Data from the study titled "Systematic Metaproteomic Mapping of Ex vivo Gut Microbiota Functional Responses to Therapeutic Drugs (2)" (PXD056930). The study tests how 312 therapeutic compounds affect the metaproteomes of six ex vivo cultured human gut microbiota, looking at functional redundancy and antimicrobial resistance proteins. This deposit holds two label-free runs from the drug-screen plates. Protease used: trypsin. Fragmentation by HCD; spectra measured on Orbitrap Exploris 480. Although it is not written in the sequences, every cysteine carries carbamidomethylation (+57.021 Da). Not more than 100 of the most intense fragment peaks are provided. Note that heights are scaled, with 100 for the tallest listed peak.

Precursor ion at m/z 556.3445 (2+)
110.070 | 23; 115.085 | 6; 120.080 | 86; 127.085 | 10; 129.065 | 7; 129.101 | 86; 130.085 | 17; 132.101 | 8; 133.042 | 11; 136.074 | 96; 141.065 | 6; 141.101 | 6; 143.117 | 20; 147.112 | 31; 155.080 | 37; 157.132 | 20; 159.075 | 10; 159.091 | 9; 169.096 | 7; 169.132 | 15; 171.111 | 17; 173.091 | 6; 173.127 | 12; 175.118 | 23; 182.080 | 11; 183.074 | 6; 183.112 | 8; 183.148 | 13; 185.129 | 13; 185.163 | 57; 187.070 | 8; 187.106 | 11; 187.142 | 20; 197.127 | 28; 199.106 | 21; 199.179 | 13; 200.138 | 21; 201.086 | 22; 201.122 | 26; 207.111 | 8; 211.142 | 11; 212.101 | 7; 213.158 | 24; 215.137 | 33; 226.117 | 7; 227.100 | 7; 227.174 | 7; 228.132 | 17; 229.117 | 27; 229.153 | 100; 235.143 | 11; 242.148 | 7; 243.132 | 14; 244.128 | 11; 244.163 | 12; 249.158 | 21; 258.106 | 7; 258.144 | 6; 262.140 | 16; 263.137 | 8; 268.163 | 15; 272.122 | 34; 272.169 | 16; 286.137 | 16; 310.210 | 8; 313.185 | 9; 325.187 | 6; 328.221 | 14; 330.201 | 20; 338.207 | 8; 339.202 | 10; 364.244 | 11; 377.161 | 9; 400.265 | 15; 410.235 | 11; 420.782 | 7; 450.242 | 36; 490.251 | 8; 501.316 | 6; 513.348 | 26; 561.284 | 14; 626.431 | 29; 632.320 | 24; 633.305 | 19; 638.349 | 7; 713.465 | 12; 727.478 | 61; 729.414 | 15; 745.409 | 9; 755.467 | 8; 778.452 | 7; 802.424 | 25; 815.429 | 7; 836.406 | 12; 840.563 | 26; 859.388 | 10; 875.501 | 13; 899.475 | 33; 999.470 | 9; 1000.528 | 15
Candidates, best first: not identified
Measured neutral mass: 1110.674 Da